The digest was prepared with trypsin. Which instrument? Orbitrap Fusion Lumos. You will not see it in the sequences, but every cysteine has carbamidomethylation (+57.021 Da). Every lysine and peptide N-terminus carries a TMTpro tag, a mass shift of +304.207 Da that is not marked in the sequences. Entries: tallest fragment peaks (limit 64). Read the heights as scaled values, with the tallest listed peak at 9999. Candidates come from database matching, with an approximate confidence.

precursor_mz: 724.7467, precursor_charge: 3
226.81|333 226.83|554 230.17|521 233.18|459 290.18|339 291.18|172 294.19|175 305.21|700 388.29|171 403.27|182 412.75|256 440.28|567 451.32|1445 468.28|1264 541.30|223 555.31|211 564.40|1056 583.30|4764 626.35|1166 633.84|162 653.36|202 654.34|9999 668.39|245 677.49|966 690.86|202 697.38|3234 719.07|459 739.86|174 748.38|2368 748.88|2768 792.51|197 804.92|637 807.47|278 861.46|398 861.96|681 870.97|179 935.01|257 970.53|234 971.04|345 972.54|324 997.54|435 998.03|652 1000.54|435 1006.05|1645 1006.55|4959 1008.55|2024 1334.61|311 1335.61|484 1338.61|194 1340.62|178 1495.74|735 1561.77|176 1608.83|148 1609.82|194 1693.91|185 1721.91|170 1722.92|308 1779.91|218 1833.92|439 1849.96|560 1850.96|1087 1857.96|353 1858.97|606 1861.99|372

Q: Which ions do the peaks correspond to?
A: y1 +K at 451.32; y2 +L at 564.40; y3 +I at 677.49; y4 +D at 792.51; b1 +Y at 468.28; b2 +S at 555.31; b3 +L at 668.39; b4^2 +R at 412.75; b6^2 +QE at 541.30; b8^2 +AN at 633.84; b9^2 +N at 690.86; b10 +D at 1495.74; b10^2 at 748.38; b11 +I at 1608.83; b11^2 at 804.92; b12 +L at 1721.91; b12^2 at 861.46; b4-NH3 at 807.47; b10-NH3^2 at 739.86; a1 at 440.28; a12 at 1693.91; precursor-NH3^3 at 719.07; whole tag at 305.21; b10^2+i at 748.88; b12^2+i at 861.96; b11+i at 1609.82; b12+i at 1722.92

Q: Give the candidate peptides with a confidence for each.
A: YSLRQEANNDILK
Match probability: 99%
Also possible: n/a

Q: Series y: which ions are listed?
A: y1, y2, y3 and y4.

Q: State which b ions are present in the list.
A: b1, b2, b3, b4, b6, b8, b9, b10, b11 and b12.